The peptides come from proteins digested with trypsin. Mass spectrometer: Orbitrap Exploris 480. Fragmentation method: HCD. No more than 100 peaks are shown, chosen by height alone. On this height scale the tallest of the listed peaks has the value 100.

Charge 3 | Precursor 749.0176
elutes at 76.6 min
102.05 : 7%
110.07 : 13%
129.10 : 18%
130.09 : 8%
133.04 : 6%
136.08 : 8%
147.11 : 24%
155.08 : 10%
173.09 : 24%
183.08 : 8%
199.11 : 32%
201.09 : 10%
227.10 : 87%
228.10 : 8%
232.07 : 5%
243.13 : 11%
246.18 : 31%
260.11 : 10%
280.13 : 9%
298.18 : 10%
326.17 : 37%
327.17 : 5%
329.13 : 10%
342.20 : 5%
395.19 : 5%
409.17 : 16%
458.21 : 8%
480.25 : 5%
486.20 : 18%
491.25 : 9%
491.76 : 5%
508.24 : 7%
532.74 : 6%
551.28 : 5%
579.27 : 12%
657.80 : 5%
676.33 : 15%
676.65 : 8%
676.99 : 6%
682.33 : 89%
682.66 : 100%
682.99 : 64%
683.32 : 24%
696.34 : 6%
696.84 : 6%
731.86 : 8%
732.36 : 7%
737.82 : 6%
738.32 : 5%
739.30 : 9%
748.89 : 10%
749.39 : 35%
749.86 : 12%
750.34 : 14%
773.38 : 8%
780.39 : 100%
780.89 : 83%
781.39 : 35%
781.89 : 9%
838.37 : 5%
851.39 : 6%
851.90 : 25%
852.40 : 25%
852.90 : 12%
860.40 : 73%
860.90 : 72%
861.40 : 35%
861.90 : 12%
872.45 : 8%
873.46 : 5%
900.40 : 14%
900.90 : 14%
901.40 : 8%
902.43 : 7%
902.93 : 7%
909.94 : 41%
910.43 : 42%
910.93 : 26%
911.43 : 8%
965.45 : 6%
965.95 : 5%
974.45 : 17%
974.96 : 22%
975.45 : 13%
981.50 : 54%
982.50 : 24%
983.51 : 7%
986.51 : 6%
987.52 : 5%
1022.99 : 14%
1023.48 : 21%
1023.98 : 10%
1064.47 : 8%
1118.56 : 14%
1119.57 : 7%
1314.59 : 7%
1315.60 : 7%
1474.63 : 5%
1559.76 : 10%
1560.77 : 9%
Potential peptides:
  EAPEVC(+57.02)PAC(+57.02)LHPQAYFEVK | 99%
Modifications: carbamidomethylation on C6 and carbamidomethylation on C9
Chemical formula: C100H149N25O30S2
Monoisotopic mass: 2244.0344 Da
Precursor error: -1.5 ppm
Matched intensity: 81%
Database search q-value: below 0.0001
Precursor neutral mass: 2244.031 Da
Order not fixed by the main ion series: E1-A2, C9-L10, P12-E17
What each peak is:
y1	147.11
y2	246.18
y8	981.50
y8²⁺	491.25
y9	1118.56
y11²⁺	696.34
y12²⁺	731.86
y13	1559.76
y13²⁺	780.39
y14²⁺	860.40
y15²⁺	909.94
y16²⁺	974.45
y17²⁺	1022.99
y17³⁺	682.33
b2	201.09
y1-H2O	129.10
y1-NH3	130.09
y9-NH3²⁺	551.28
y14-H2O²⁺	851.39
y16-H2O²⁺	965.45
b2-H2O	183.08
b3-H2O	280.13
b4-H2O	409.17
b5-H2O	508.24
a1	102.05
a2	173.09
int PE-CO	199.11
int PE	227.10
int AC(+57.02)	232.07
int VC(+57.02)	260.11
int PEV	326.17
int C(+57.02)PA	329.13
int PEVC(+57.02)	486.20
int PAC(+57.02)LH	579.27
immonium H	110.07
immonium C(cam)	133.04
immonium Y	136.08
int PE isotope	228.10
int PEV isotope	327.17
y8²⁺ isotope	491.76
y17³⁺ isotope	682.66
y17³⁺ 2nd isotope	682.99
y17³⁺ 3rd isotope	683.32
y11²⁺ isotope	696.84
y12²⁺ isotope	732.36
y13²⁺ isotope	780.89
y13²⁺ 2nd isotope	781.39
y13²⁺ 3rd isotope	781.89
y14²⁺ isotope	860.90
y14²⁺ 2nd isotope	861.40
y14²⁺ 3rd isotope	861.90
y15²⁺ isotope	910.43
y15²⁺ 2nd isotope	910.93
y15²⁺ 3rd isotope	911.43
y16-H2O²⁺ isotope	965.95
y16²⁺ isotope	974.96
y16²⁺ 2nd isotope	975.45
y8 isotope	982.50
y8 2nd isotope	983.51
y17²⁺ isotope	1023.48
y17²⁺ 2nd isotope	1023.98
y9 isotope	1119.57
y13 isotope	1560.77